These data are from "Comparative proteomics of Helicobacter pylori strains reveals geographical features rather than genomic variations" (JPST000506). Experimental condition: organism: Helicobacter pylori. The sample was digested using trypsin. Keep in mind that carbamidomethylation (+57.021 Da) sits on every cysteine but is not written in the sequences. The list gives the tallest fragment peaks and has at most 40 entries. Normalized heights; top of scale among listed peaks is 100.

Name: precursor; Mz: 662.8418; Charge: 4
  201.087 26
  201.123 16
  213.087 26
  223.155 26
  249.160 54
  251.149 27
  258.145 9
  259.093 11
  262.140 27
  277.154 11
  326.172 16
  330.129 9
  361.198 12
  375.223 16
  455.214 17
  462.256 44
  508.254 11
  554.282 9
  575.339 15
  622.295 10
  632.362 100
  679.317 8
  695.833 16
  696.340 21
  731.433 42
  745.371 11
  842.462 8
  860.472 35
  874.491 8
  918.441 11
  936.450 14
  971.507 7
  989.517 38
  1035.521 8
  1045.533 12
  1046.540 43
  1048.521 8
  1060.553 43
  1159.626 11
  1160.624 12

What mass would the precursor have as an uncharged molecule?
Applying (m/z − 1.00728) × 4 yields 2647.338 Da.

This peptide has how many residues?
24 amino acid residues.

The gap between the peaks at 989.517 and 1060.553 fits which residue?
That is a gap of 71.036, so it matches alanine (A) (residue mass 71.037).

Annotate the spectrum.
  201.087 int AE
  201.123 int LS
  213.087 int PD
  223.155 a2
  251.149 b2
  258.145 int KE
  259.093 int EE
  262.140 y2
  326.172 int PDL
  330.129 int AEE
  361.198 b3-H2O
  375.223 y3
  455.214 int EPDL
  462.256 y4
  508.254 b4
  554.282 int PDLEV
  575.339 y5
  622.295 b5
  632.362 y6
  679.317 b6
  695.833 b12++
  696.340 b12++ M+1
  731.433 y7
  745.371 b13++
  842.462 y8-H2O
  860.472 y8
  918.441 b8-H2O
  936.450 b8
  971.507 y9-H2O
  989.517 y9
  1060.553 y10
  1159.626 y11
  1160.624 y11 M+1

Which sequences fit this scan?
HIQENGKEPDLEVVAEEVGLSLDK (99%)

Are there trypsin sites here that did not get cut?
1 missed: after K7.

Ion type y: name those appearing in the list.
y2, y3, y4, y5, y6, y7, y8, y9, y10 and y11.